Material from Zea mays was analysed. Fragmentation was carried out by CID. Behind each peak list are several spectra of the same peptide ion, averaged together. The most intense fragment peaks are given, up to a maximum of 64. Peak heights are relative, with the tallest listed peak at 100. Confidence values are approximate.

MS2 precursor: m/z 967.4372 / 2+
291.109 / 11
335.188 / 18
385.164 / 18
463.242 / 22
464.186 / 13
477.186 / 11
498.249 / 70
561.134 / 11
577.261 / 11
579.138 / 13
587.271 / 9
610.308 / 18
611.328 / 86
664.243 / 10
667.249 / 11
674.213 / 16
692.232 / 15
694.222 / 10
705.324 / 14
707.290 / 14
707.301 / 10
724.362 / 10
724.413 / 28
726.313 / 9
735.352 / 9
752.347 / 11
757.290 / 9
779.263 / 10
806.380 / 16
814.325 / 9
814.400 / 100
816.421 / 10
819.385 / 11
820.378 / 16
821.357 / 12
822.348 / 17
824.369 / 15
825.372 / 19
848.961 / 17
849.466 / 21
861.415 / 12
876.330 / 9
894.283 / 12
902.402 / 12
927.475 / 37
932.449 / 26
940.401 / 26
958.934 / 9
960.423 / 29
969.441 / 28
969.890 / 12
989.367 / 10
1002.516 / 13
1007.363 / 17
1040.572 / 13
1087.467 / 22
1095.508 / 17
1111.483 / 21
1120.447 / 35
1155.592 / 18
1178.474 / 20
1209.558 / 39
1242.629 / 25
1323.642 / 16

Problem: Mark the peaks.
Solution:
335.19,y3
463.24,y4
561.13,b5-H2O
579.14,b5
610.31,y5
664.24,a6
674.21,b6-H2O
692.23,b6
779.26,b7
814.40,y7
894.28,b8
927.48,y8
958.93,p-NH3++
989.37,b9-H2O
1007.36,b9
1040.57,y9
1120.45,b10
1155.59,y10
1242.63,y11

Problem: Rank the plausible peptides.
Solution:
1. MGDC(+57.02)DLSDLIGFFQTSK	0.99

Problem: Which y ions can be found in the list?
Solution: y3, y4, y5, y7, y8, y9, y10 and y11.

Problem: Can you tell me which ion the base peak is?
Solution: Identity of m/z 814.400: y7 - the last 7 residues (GFFQTSK), charge 1+.

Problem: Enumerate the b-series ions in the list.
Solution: b5, b6, b7, b8, b9 and b10.

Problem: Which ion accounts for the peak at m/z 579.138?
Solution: The signal at m/z 579.138 corresponds to b5, namely the first 5 residues (MGDCD), charge 1+.